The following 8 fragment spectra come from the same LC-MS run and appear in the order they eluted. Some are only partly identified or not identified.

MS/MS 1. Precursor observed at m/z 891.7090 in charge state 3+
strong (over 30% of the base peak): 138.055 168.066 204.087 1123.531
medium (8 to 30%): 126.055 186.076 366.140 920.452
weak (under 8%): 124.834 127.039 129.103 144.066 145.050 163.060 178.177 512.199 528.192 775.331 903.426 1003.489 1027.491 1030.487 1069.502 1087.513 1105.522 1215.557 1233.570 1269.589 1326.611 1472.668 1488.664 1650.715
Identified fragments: no ion series assigned
Peptide matches: no peptide assigned

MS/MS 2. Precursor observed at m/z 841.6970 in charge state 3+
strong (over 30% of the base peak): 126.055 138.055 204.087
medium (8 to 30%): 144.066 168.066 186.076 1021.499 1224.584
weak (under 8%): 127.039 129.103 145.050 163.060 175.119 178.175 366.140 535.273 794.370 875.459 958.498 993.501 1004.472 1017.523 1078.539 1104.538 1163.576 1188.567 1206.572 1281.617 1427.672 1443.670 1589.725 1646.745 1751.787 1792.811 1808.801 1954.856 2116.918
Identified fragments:
mz,ion
204.087,ox HexNAc
138.055,ox HexNAc fragment
186.076,ox HexNAc-H2O
168.066,ox HexNAc-2H2O
1224.584,Y1
144.066,ox HexNAc fragment
1021.499,Y0
1427.672,Y2
366.140,ox HexHexNAc
129.103,y1-H2O
1589.725,Y3
1751.787,Y4
535.273,y5
794.370,y7
Peptide matches:
  NIC[Carbamidomethyl]VATSEK carrying about 1502 Da of N-glycan of unsettled composition (0.90)

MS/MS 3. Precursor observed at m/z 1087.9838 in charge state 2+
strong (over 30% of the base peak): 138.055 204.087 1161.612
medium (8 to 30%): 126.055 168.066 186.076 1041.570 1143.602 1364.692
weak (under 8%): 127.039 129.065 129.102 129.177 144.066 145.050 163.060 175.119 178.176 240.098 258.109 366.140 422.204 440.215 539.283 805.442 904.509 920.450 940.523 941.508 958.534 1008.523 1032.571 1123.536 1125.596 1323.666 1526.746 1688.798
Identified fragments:
mz,ion
1161.612,Y1
204.087,ox HexNAc
138.055,ox HexNAc fragment
168.066,ox HexNAc-2H2O
186.076,ox HexNAc-H2O
1364.692,Y2
366.140,ox HexHexNAc
958.534,Y0
1688.798,Y4
144.066,ox HexNAc fragment
1526.746,Y3
175.119,y1
258.109,b2
539.283,b5-H2O
440.215,b4-H2O
240.098,b2-H2O
Peptide matches:
  EQVTVIN[Glycan:HexNAc2Hex5]R (0.90)
Calculated monoisotopic mass: 2173.9472 Da | Mass error: +2.7 ppm | Explained intensity: 78% | Backbone bonds with an ion: 2 of 7 | Residues whose order the peaks leave open: E1-Q2, V3-N7

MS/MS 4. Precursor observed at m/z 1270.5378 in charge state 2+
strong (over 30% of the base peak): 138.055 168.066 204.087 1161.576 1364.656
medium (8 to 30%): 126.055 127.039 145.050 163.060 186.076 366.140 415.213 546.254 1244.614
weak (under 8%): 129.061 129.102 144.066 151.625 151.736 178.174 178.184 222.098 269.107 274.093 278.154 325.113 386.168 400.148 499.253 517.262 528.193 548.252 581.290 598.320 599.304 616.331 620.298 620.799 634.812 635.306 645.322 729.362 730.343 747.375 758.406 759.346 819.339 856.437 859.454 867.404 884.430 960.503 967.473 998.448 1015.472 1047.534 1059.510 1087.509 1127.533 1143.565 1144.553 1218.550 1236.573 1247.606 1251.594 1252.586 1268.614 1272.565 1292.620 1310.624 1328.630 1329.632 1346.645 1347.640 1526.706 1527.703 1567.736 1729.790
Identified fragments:
mz,ion
204.087,ox HexNAc
138.055,ox HexNAc fragment
1364.656,Y1
1161.576,Y0
168.066,ox HexNAc-2H2O
186.076,ox HexNAc-H2O
546.254,y4
415.213,y3
366.140,ox HexHexNAc
144.066,ox HexNAc fragment
645.322,y5
884.430,b8
1015.472,b9
1567.736,Y2
269.107,internal-MH
960.503,y8
859.454,y7
758.406,y6
1047.534,y9
616.331,b6
278.154,y2
856.437,a8
730.343,b7-NH3
1729.790,Y3
386.168,b4-H2O
581.290,Y0 2+
747.375,b7
129.102,y1-H2O
867.404,b8-NH3
598.320,b6-H2O
400.148,internal-MHM
499.253,b5-H2O
528.193,ox Hex2HexNAc
599.304,b6-NH3
998.448,b9-NH3
729.362,b7-H2O
517.262,b5
Peptide matches:
  N[Glycan:HexNAc2Hex6]STTLVMHMK (0.90)
Calculated monoisotopic mass: 2539.0439 Da | Mass error: +6.8 ppm | Explained intensity: 74% | Backbone bonds with an ion: 9 of 9 | Residues whose order the peaks leave open: none

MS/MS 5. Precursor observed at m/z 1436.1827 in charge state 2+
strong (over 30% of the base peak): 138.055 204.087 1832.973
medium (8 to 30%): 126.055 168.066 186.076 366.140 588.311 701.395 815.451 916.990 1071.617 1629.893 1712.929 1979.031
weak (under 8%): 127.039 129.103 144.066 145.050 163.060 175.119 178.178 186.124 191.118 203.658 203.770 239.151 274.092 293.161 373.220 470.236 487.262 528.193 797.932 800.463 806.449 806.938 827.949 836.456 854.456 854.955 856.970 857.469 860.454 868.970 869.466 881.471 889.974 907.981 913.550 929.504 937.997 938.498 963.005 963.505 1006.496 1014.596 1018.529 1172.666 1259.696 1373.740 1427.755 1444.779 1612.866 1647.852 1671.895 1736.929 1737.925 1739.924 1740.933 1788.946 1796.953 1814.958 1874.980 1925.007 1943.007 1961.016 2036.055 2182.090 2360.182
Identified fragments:
mz,ion
204.087,ox HexNAc
138.055,ox HexNAc fragment
1832.973,Y1
168.066,ox HexNAc-2H2O
186.076,ox HexNAc-H2O
1979.031,Y1+Fuc
815.451,Y0 2+
916.990,Y1 2+
1629.893,Y0
701.395,y6
366.140,ox HexHexNAc
1071.617,y10
588.311,y5
373.220,y3
800.463,y7
1259.696,y12
1172.666,y11
144.066,ox HexNAc fragment
913.550,y8
1444.779,y14
487.262,y4
1373.740,y13
1014.596,y9
1018.529,Y2 2+
528.193,ox Hex2HexNAc
2036.055,Y2
186.124,b2
175.119,y1
1427.755,y14-NH3
239.151,b3-H2O
929.504,b10
470.236,y4-NH3
Peptide matches:
  GKAN[Glycan:HexNAc3Hex3Fuc1]STGTLVITNPTR (0.90)
Calculated monoisotopic mass: 2870.3391 Da | Mass error: +4.1 ppm | Explained intensity: 77% | Backbone bonds with an ion: 13 of 15 | Residues whose order the peaks leave open: G1-K2, P14-T15

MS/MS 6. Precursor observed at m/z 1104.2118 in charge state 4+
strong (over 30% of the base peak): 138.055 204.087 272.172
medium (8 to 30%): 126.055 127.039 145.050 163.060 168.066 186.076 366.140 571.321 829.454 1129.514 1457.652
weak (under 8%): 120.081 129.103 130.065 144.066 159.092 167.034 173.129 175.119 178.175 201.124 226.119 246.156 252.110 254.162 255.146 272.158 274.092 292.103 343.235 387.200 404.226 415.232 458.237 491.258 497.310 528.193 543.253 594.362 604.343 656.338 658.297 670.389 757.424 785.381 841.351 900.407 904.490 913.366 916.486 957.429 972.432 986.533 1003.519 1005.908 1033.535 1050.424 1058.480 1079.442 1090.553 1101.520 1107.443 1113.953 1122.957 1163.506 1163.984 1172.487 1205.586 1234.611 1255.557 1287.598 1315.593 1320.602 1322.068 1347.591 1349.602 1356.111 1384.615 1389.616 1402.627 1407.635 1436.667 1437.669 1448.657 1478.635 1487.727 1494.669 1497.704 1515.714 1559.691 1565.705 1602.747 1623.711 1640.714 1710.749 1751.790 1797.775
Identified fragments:
mz,ion
272.172,y2
204.087,ox HexNAc
138.055,ox HexNAc fragment
168.066,ox HexNAc-2H2O
366.140,ox HexHexNAc
186.076,ox HexNAc-H2O
1457.652,Y1 2+
571.321,y5
757.424,y7
175.119,y1
159.092,Imm-W
904.490,y8
458.237,y4
670.389,y6
144.066,ox HexNAc fragment
1234.611,y11
120.081,Imm-F
1751.790,y15
255.146,y2-NH3
1356.111,Y0 2+
1437.669,y13 isotope
528.193,ox Hex2HexNAc
1436.667,y13
1565.705,y14
387.200,y3
1033.535,y9
252.110,b2
254.162,y2-H2O
Peptide matches:
  HNNDTQHIWESDSNEFSVIADPR carrying about 1703 Da of N-glycan of unsettled composition (0.90)

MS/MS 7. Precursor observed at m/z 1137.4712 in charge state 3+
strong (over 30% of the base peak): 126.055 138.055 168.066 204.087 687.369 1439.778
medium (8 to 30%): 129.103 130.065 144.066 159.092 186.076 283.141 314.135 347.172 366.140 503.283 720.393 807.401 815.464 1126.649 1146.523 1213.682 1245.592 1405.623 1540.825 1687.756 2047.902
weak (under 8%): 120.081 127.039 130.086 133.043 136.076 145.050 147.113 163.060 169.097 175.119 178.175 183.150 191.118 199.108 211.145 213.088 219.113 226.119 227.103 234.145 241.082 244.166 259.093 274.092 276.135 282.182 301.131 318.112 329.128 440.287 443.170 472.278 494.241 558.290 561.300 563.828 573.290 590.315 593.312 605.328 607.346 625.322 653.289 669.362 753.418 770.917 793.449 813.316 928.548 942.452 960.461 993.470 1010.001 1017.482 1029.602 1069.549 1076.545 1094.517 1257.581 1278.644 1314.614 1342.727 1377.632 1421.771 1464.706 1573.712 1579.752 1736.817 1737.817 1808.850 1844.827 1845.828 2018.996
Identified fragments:
mz,ion
204.087,ox HexNAc
138.055,ox HexNAc fragment
687.369,y6-NH3
168.066,ox HexNAc-2H2O
186.076,ox HexNAc-H2O
366.140,ox HexHexNAc
2047.902,Y1
144.066,ox HexNAc fragment
136.076,Imm-Y
175.119,y1
1845.828,Y0 isotope
1094.517,y9
318.112,b3
1844.827,Y0
993.470,y8
605.328,y5
1257.581,y10
133.043,Imm-C(cam)
Peptide matches:
  DAMVGNYTC[Carbamidomethyl]EVTELSR carrying about 1566 Da of N-glycan of unsettled composition (0.90)

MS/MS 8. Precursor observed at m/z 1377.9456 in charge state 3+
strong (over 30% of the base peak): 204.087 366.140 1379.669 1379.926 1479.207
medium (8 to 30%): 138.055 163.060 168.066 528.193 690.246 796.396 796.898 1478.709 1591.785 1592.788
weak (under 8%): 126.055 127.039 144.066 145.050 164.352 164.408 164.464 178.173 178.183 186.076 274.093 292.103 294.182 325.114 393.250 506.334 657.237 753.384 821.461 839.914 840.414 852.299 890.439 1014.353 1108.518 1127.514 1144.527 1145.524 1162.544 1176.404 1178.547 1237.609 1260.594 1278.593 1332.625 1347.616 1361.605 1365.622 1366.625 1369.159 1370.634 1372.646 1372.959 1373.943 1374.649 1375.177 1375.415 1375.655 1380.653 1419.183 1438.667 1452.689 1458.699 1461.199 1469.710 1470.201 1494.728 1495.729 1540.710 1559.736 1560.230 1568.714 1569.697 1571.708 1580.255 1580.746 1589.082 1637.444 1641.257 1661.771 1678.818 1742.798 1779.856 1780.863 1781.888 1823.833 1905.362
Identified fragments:
mz,ion
204.087,ox HexNAc
1379.669,y11-H2O
366.140,ox HexHexNAc
1478.709,Y1 2+
796.898,y13 2+ isotope
796.396,y13 2+
1592.788,y13 isotope
1591.785,y13
528.193,ox Hex2HexNAc
138.055,ox HexNAc fragment
168.066,ox HexNAc-2H2O
186.076,ox HexNAc-H2O
840.414,y14 2+ isotope
1162.544,b10
839.914,y14 2+
393.250,y3
1678.818,y14
294.182,y2
1145.524,b10-NH3
1780.863,y15 isotope
1580.255,Y2 2+
1495.729,y12 isotope
1380.653,y11-NH3
1144.527,b10-H2O
506.334,y4
1779.856,y15
1494.728,y12
821.461,y6
890.439,y15 2+
144.066,ox HexNAc fragment
Peptide matches:
  YYIYNGSLTSPPC[Carbamidomethyl]TDTVEWIVFK carrying about 1379 Da of N-glycan of unsettled composition (0.90)

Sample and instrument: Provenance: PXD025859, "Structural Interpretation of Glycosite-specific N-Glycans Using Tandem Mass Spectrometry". Digestion of the proteins employed trypsin. Spectra were acquired by HCD fragmentation; the instrument was Orbitrap Fusion Lumos.